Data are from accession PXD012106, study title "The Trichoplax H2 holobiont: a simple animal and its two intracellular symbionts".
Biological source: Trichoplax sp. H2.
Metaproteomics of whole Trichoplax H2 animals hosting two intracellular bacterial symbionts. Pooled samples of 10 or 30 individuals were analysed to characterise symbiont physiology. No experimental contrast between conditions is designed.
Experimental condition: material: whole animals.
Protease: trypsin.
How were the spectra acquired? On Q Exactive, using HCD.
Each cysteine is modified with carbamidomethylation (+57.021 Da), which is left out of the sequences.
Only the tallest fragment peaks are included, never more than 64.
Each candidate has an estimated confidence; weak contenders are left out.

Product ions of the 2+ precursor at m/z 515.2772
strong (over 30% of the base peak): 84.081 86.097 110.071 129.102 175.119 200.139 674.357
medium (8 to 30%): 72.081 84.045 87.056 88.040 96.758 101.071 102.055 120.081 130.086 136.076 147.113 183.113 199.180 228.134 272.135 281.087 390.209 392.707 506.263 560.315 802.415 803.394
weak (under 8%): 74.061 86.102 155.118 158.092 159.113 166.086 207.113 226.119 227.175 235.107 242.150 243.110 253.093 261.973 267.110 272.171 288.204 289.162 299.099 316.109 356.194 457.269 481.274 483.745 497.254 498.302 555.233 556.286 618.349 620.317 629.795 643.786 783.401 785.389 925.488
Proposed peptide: NLQNGLTNR
ID confidence: almost certain
Alternative assignments: n/a
Molecular formula: C41H72N16O15 | Monoisotopic mass: 1028.5363 Da | Precursor mass error: +3.4 ppm | Intensity explained: 47% | Bonds covered: 6 of 8 | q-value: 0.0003
Ions assigned:
| m/z | ion |
|---|---|
| 86.097 | imm(L/I) |
| 200.139 | a2 |
| 674.357 | y6 |
| 175.119 | y1 |
| 802.415 | y7 |
| 101.071 | imm(Q) |
| 228.134 | b2 |
| 84.045 | imm(Q-NH3) |
| 272.135 | y2-NH3 |
| 560.315 | y5 |
| 390.209 | y3 |
| 87.056 | a1 |
| 392.707 | y7-H2O 2+ |
| 356.194 | b3 |
| 785.389 | y7-NH3 |
| 158.092 | y1-NH3 |
| 74.061 | imm(T) |
| 289.162 | y2 |
| 243.110 | int QN |
| 242.150 | int LQ |